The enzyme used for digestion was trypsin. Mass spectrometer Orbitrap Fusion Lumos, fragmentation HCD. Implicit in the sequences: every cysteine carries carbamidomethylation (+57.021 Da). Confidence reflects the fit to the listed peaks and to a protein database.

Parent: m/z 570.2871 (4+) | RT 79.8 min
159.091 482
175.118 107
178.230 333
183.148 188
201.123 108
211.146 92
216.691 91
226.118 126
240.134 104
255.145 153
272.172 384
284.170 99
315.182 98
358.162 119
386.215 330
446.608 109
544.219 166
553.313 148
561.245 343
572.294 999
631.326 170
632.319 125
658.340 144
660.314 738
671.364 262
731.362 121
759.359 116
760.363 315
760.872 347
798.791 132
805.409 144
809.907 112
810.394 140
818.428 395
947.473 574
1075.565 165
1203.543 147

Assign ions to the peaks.
* 175.118 = y1
* 272.172 = y2
* 386.215 = y3
* 572.294 = y4
* 671.364 = y5
* 818.428 = y6
* 947.473 = y7
* 1075.565 = y8
* 631.326 = y9 2+
* 760.363 = y11 2+
* 809.907 = y12 2+
* 561.245 = b5
* 660.314 = b6
* 1203.543 = b10
* 255.145 = y2-NH3
* 544.219 = b5-NH3
* 632.319 = a6
* 315.182 = int WK
* 358.162 = int VEE
* 159.091 = immonium W

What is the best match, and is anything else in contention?
KSCGQVVEEWKEFVWNPR, strong

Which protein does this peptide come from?
Sodium/potassium-transporting ATPase subunit beta-2 (Atp1b2, P14231), residues 8 to 25.

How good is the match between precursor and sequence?
Theoretical m/z 570.2823; mass error +8.4 ppm.